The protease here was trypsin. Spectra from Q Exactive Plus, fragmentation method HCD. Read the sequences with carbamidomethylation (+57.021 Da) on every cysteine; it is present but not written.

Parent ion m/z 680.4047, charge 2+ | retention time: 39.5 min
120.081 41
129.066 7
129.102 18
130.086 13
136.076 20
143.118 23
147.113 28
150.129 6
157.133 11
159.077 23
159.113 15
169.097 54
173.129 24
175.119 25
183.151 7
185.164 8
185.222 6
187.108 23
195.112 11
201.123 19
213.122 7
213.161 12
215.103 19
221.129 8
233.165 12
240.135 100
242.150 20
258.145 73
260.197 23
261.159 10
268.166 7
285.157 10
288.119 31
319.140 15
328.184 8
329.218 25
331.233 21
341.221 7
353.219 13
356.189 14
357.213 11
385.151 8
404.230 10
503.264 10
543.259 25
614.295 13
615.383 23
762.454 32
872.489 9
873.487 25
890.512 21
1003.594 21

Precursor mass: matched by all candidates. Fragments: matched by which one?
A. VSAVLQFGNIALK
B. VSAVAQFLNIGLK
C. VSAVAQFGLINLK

Answer: A
Matched b and y ion counts: 10 for A, 7 for B and 8 for C.

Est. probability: 0.99
Assignments:
ion	m/z
F immonium	120.08
y1-H2O	129.10
y1-NH3	130.09
y1	147.11
int(SA)	159.08
a2	159.11
b2-H2O	169.10
int(VL-CO)	185.16
b2	187.11
int(VL)	213.16
b3-H2O	240.14
int(LQ)	242.15
b3	258.15
y2	260.20
int(GNI)	285.16
int(FGN)	319.14
a4	329.22
y3	331.23
int(VLQ)	341.22
b4	357.21
y6	615.38
y7	762.45
y8-NH3	873.49
y8	890.51
y9	1003.59